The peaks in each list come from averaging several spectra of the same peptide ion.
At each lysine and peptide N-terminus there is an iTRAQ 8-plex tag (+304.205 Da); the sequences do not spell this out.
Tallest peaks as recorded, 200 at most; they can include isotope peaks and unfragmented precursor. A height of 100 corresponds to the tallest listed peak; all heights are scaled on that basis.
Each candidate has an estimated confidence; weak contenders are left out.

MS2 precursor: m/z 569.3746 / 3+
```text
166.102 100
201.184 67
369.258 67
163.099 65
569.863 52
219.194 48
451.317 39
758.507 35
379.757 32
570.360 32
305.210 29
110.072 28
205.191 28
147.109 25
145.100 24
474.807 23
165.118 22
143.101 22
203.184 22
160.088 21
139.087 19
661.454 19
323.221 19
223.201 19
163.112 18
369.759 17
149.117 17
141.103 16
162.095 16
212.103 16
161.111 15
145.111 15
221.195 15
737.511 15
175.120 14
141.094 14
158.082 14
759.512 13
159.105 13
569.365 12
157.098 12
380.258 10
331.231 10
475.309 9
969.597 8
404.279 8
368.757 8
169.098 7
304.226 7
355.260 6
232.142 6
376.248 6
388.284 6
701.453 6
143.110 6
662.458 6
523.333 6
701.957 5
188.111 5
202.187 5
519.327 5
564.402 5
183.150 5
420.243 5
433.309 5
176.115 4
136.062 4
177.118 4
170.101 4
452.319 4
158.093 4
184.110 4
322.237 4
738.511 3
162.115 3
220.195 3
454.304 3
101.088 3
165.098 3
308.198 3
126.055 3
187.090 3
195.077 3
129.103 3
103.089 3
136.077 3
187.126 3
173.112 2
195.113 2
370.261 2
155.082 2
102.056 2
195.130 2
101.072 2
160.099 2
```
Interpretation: KPNPPIK 0.99
PTMs: only the fixed ones; Molecular formula: C58[13C]21H136N19[15N]3O18; Monoisotopic mass: 1705.1019 Da; Share of listed intensity explained: 27%; Protein: Peptidyl-prolyl cis-trans isomerase A (ppiA, P0AFL3); Stretches of unproven order: P2-N3
Fragment annotation:
369.258 b(1)²⁺
451.317 y(1)
758.507 y(4)
379.757 y(4)²⁺
305.210 tag ion
474.807 b(3)²⁺
661.454 y(3)
369.759 b(1)²⁺+i
737.511 b(1)
759.512 y(4)+i
569.365 p³⁺
380.258 y(4)²⁺+i
331.231 y(3)²⁺
475.309 b(3)²⁺+i
969.597 y(6)
662.458 y(3)+i
523.333 b(4)²⁺
564.402 y(2)
433.309 y(1)-H2O
452.319 y(1)+i
738.511 b(1)+i
308.198 internal PPI
370.261 b(1)²⁺+2i

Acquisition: The sample was sourced from Escherichia coli. Precursor fragmentation: HCD.